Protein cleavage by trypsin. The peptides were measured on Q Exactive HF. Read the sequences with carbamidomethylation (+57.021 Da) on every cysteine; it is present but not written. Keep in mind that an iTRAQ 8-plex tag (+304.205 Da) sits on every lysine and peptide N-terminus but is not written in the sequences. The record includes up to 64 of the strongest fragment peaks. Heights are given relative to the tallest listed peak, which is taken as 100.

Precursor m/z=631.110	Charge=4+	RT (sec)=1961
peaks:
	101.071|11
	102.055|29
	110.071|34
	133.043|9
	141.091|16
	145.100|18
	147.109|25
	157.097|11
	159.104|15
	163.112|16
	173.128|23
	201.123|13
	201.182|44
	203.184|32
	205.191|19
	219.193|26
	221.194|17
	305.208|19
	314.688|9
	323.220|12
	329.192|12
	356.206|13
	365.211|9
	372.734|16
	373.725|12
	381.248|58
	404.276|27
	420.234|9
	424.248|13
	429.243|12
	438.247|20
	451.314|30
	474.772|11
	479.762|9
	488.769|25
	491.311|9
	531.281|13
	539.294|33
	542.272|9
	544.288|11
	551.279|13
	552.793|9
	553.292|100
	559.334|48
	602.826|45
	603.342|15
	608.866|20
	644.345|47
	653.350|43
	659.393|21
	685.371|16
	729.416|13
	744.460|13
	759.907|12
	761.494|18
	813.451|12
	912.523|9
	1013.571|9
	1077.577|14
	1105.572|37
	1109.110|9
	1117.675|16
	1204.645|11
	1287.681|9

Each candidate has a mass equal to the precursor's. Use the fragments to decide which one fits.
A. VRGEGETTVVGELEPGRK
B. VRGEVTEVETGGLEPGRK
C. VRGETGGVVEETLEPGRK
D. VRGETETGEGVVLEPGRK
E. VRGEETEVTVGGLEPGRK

Result: E, VRGEETEVTVGGLEPGRK.

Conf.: firm
Peak assignments:
ion	m/z
b7(2+)	553.292
y4(2+)	381.248
y8(2+)	559.334
b9-H2O(2+)	644.345
b8(2+)	602.826
b9(2+)	653.350
b7	1105.572
y1	451.314
E immonium	102.055
b1	404.276
b6(2+)	488.769
int VT-CO	173.128
y10(2+)	659.393
y9(2+)	608.866
b5(2+)	438.247
y4	761.494
y4-NH3(2+)	372.734
y8	1117.675
a7	1077.577
b4-NH3	729.416
int VT	201.123
y4-NH3	744.460
b12(2+)	759.907
b4(2+)	373.725
b5-H2O(2+)	429.243
b8	1204.645
b7-H2O(2+)	544.288
int VG	157.097
b9-H2O	1287.681
b6-H2O(2+)	479.762
b4-NH3(2+)	365.211